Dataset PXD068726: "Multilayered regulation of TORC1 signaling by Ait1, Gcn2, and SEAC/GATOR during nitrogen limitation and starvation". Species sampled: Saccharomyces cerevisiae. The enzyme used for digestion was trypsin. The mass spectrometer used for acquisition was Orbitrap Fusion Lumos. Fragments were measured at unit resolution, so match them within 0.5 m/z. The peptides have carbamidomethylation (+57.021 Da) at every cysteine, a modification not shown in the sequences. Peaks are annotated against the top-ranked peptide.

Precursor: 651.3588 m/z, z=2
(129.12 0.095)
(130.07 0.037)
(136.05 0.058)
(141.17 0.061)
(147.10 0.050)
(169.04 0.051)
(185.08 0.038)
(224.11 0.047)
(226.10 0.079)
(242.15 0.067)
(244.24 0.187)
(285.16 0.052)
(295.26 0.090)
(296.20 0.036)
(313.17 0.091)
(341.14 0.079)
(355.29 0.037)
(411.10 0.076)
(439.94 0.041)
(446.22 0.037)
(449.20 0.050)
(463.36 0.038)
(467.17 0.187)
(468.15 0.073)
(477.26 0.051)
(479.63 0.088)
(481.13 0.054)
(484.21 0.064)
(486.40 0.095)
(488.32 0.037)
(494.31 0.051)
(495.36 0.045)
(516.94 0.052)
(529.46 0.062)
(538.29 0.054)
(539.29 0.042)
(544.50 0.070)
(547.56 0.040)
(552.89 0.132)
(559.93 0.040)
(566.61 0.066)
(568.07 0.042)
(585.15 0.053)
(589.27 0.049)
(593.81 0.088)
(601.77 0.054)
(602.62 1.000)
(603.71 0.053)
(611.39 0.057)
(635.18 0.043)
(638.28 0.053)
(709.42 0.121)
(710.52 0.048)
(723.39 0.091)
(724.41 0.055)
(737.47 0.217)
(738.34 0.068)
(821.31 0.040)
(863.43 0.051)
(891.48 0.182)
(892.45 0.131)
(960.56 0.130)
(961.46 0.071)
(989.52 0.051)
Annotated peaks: 602.62 -> p-98(2+), 737.47 -> b7, 467.17 -> y5-98, 244.24 -> y2, 891.48 -> b9, 892.45 -> b9+i, 960.56 -> b10-98, 709.42 -> a7, 129.12 -> y1-18, 313.17 -> a3 or y3-98, 226.10 -> y2-18, 341.14 -> b3, 411.10 -> y3, 468.15 -> y4, 738.34 -> b7+i, 638.28 -> b6, 863.43 -> y9-98, 147.10 -> y1, 185.08 -> b2
Peptide matches:
1. IARPLSVPGS(+79.97)PK (prob. 99%)
Precursor mass error: +9.7 ppm
Bond coverage: 8 of 11
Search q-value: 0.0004
Measured neutral mass: 1300.703 Da